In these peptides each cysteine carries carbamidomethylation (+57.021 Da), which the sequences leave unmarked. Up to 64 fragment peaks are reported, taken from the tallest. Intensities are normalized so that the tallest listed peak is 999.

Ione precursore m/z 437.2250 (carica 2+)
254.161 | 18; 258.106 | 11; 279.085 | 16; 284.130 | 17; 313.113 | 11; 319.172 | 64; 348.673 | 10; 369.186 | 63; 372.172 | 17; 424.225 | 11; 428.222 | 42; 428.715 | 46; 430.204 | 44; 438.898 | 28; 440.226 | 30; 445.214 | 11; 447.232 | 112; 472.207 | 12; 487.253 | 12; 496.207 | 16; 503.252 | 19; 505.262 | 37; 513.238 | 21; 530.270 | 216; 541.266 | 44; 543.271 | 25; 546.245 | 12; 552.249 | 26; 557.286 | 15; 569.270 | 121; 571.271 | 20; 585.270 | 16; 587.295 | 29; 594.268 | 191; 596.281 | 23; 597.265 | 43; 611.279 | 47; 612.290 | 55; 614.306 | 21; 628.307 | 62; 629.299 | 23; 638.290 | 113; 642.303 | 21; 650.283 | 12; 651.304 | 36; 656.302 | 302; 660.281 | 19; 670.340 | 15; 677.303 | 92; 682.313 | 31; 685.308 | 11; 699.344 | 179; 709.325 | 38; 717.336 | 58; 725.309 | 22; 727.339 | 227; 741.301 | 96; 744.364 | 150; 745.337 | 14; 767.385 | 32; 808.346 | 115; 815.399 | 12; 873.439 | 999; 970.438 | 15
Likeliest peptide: RPDAESAK (confident, 99%)
Calculated monoisotopic mass: 872.4352 Da
Intensity explained: 56%
Bond coverage: 7 of 7
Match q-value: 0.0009
Species: Mus musculus
Observed mass: 872.435 Da
Fragment annotation: 254.161 b2, 369.186 b3, 428.222 p-H2O^2+, 428.715 p-NH3^2+, 440.226 b4, 487.253 y5-H2O, 505.262 y5, 552.249 b5-NH3, 569.270 b5, 628.307 a6, 638.290 b6-H2O, 656.302 b6, 699.344 a7, 709.325 b7-H2O, 717.336 y7, 727.339 b7, 873.439 p

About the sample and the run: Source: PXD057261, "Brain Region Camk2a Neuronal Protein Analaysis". Sample: Mus musculus. Sample details: extract: BONCAT-labelled protein enrichment (DBCO beads). The protease here was trypsin. Data were collected on timsTOF Pro.